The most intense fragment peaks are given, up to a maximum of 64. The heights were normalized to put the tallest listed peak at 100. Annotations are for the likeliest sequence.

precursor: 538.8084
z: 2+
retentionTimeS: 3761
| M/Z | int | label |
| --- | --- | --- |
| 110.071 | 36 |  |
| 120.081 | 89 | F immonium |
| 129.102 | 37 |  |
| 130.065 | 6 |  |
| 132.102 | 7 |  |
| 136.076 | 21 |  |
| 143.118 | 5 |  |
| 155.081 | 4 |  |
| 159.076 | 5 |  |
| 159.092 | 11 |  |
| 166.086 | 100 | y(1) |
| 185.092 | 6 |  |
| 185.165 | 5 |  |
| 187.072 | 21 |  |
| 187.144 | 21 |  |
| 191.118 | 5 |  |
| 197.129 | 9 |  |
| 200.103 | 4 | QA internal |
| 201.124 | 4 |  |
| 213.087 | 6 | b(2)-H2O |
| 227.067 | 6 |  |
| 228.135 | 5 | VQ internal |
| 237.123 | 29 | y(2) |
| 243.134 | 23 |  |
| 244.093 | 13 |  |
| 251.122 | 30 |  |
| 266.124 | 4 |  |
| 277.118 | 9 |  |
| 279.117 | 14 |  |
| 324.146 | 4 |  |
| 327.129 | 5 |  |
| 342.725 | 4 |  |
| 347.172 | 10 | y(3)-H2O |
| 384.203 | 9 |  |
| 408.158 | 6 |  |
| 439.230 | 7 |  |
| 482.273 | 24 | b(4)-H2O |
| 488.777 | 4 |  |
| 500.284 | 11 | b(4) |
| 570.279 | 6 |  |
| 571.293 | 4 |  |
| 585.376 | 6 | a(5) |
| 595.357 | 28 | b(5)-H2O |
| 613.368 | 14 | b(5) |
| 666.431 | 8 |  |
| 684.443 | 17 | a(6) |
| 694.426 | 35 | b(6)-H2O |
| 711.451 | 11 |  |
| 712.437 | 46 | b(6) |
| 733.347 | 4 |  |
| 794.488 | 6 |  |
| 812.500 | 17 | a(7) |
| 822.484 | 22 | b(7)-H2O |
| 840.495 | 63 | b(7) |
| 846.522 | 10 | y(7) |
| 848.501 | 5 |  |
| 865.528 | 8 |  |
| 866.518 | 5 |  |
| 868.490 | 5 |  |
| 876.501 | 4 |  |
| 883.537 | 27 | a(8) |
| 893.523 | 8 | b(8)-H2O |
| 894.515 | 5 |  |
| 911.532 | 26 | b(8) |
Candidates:
1. ETLRLVQAF | 99%
PTMs: none
Formula: C49H81N13O14
Error: -0.3 ppm
Precursor neutral mass: 1075.602 Da
Residues the ladder does not order: E1-T2, L3-R4

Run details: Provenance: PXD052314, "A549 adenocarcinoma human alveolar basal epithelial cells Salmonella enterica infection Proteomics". Species listed for the study: Escherichia coli and Homo sapiens. Recorded for this sample: strain: A549; material: cells. Undigested sample; no protease applied. The instrument in this experiment was Orbitrap Exploris 480; ions were fragmented by HCD.